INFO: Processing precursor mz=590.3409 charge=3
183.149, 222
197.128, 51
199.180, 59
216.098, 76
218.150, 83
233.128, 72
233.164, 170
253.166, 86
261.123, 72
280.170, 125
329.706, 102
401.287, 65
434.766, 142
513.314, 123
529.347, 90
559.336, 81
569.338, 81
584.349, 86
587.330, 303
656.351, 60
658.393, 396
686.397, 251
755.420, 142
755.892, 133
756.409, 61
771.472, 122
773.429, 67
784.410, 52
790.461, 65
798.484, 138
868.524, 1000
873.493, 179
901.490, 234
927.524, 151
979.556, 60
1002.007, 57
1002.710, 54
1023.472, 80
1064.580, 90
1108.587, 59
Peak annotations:
  401.287 y3
  529.347 y4
  658.393 y5
  771.472 y6
  868.524 y7
  434.766 y7 2+
  587.330 b5
  686.397 b6
  773.429 b7
  901.490 b8
  979.556 y8-NH3
  253.166 b2-NH3
  755.420 b7-H2O
  756.409 b7-NH3
  559.336 a5
  873.493 a8
  216.098 internal SQ
  233.128 internal PY-CO
  261.123 internal PY
Potential peptides:
  IRGPYVSQPIEQLLR | 99%
PTMs: none | Monoisotopic mass: 1767.9996 Da | Mass error: +0.7 ppm | Share of listed intensity explained: 63% | Bond coverage: 8 of 14 | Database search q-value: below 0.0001 | Protein match: Ribosomal protein uS12 methylthiotransferase RimO (rimO, Q8KCL7) | Protein positions: 161-175 | Taxon: Chlorobaculum tepidum | Observed mass: 1768.001 Da
Probable co-eluting peptide: FLPYWHETIAPQIR (3+), giving y4 513.314, y5 584.349, y7 798.484, y8 927.524, y9 1064.580

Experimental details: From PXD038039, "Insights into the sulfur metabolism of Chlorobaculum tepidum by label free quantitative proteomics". Source species: Chlorobaculum tepidum TLS. Peptides were generated by digestion with trypsin. The experiment used HCD for fragmentation.